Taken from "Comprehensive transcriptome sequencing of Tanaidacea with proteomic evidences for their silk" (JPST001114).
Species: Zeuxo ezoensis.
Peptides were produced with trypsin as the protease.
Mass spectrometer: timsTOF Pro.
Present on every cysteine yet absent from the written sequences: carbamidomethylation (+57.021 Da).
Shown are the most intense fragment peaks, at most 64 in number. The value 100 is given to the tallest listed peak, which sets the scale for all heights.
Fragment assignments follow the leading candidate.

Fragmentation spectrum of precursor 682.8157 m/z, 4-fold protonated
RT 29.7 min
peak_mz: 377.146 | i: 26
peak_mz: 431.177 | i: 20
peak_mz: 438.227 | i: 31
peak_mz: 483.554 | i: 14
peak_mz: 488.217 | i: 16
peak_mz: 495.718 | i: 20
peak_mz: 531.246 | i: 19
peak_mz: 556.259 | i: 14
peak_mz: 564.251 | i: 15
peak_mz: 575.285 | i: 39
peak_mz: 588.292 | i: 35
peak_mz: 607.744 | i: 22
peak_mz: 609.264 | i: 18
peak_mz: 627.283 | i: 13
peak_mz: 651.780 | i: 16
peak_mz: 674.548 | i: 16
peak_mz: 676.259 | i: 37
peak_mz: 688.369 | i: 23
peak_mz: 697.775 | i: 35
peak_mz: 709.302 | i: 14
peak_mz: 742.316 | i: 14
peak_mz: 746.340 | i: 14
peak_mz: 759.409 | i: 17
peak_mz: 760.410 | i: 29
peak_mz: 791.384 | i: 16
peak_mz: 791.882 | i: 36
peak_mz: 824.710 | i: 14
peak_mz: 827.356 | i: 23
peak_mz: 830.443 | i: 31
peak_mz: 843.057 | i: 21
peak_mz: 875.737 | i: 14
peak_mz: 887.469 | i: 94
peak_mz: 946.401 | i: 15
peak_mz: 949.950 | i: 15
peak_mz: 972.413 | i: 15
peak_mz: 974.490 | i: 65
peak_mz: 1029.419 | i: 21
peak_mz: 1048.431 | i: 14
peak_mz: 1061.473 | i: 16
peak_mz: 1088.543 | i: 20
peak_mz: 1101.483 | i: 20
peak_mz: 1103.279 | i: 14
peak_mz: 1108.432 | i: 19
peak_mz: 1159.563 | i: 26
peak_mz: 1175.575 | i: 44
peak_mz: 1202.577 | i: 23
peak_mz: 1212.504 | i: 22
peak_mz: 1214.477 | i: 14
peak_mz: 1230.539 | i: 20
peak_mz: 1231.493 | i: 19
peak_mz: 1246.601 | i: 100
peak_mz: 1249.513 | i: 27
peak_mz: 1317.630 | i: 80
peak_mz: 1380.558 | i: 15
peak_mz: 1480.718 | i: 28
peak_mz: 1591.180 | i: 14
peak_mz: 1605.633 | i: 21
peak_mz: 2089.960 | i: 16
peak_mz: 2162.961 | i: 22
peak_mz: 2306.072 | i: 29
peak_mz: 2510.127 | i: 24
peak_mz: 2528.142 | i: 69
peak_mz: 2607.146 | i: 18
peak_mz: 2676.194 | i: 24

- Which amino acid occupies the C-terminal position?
  Residue: lysine (K).

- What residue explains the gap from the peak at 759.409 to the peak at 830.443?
  The spacing of 71.034 matches alanine (A), whose residue mass is 71.037.

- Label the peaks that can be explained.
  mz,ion
438.227,y(4)
575.285,y(5) +H
688.369,y(6) +L
759.409,y(7) +A
830.443,y(8) +A
887.469,y(9) +G
974.490,y(10) +S
1088.543,y(11) +N
1175.575,y(12) +S
588.292,y(12)^2
1246.601,y(13) +A
1317.630,y(14) +A
1480.718,y(15) +Y
791.384,y(16)^2 +T
1061.473,y(22)^2
843.057,y(26)^3
2510.127,y(26)-NH3
676.259,b(7)-H2O
1231.493,b(13)-NH3
697.775,b(14)-NH3^2

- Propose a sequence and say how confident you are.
  SNGYANSHASSATYAASNSGAALHGYAK, probability 0.99